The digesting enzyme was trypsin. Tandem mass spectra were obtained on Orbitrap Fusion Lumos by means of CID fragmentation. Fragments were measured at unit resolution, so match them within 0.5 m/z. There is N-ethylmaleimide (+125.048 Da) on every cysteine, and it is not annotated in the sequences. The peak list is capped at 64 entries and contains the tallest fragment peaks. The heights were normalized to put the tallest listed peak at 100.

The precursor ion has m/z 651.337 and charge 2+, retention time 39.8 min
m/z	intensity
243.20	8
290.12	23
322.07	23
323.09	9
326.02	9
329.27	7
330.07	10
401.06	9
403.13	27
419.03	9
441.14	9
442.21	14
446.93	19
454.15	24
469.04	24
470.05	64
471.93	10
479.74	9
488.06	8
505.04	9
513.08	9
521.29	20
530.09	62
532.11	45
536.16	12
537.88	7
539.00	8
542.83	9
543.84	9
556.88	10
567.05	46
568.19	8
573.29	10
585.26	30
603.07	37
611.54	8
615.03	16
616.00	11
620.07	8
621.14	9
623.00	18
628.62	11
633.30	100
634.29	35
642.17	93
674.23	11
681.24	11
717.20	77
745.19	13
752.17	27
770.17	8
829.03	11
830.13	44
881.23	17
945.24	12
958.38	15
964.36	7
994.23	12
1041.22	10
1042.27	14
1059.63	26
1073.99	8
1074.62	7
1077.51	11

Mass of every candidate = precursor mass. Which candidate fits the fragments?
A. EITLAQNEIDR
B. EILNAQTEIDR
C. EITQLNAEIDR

Best fit: C
Matches among the b and y ions: 9 for A, 9 for B and 14 for C.

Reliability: 0.99
Assignments:
mz,ion
243.20,b2
290.12,y2
326.02,b3-H2O
403.13,y3
454.15,b4-H2O
479.74,y8²⁺
530.09,y9²⁺
532.11,y4
585.26,b5
603.07,y5
642.17,precursor-H2O²⁺
681.24,b6-H2O
717.20,y6
770.17,b7
830.13,y7
958.38,y8
1059.63,y9